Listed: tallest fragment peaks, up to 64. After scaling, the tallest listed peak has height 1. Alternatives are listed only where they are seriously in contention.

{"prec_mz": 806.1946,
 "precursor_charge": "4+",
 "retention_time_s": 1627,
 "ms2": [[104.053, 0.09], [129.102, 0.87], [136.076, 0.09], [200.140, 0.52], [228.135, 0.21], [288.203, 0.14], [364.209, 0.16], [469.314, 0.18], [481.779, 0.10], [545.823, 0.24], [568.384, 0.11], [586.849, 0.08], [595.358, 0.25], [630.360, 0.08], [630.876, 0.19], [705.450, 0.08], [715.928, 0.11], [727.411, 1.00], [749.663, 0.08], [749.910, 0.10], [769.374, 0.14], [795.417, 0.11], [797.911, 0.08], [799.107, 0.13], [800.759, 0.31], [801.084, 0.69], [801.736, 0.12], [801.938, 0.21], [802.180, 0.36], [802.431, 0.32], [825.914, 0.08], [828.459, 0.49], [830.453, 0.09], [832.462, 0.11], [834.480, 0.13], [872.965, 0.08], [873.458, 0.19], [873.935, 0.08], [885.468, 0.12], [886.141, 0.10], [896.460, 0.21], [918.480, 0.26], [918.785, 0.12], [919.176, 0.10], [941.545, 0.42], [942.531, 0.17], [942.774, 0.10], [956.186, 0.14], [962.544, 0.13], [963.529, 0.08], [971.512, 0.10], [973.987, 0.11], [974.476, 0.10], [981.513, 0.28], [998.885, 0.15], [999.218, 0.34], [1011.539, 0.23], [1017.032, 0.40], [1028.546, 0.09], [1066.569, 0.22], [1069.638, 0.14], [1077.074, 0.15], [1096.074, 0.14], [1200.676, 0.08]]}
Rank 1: NLKIVHEQKVAGLGNEGYAMKLTPGGVELR, probability 0.99
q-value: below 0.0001
From protein: beta-N-acetylhexosaminidase (Amuc_1032, B2UQX3)
Location: 40-69
Observed mass: 3220.749 Da
Ions assigned:
| m/z | ion |
|---|---|
| 104.053 | immonium M |
| 136.076 | immonium Y |
| 200.140 | a2 |
| 228.135 | b2 |
| 288.203 | y2 |
| 364.209 | y7^2 |
| 469.314 | b4 |
| 481.779 | b8^2 |
| 545.823 | b9^2 |
| 568.384 | b5 |
| 586.849 | b10-NH3^2 |
| 595.358 | b10^2 |
| 630.360 | y6 |
| 630.876 | b11^2 |
| 705.450 | b6 |
| 715.928 | b13^2 |
| 727.411 | y7 |
| 801.938 | p-NH3^4 |
| 828.459 | y8 |
| 832.462 | b23^3 |
| 834.480 | b7 |
| 885.468 | y25^3 |
| 896.460 | y17^2 |
| 918.480 | y26^3 |
| 941.545 | y9 |
| 956.186 | y27^3 |
| 962.544 | b8 |
| 981.513 | y19^2 |
| 998.885 | y28^3 |
| 999.218 | y28^3 13C |
| 1011.539 | b19^2 |
| 1017.032 | y20^2 |
| 1066.569 | y21^2 |
| 1069.638 | y10 |
| 1077.074 | b20^2 |
| 1200.676 | y11 |

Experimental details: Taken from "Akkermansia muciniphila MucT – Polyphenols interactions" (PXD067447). Origin (species): Akkermansia muciniphila ATCC BAA-835. The sample: strain: MucT (ATCC BAA-835); material: cells; medium: basal medium; treatment: vehicle control; time: 21 h. Proteins were cut into peptides with trypsin. The peptide ions were fragmented by HCD; the mass spectrometer was Orbitrap Exploris 480.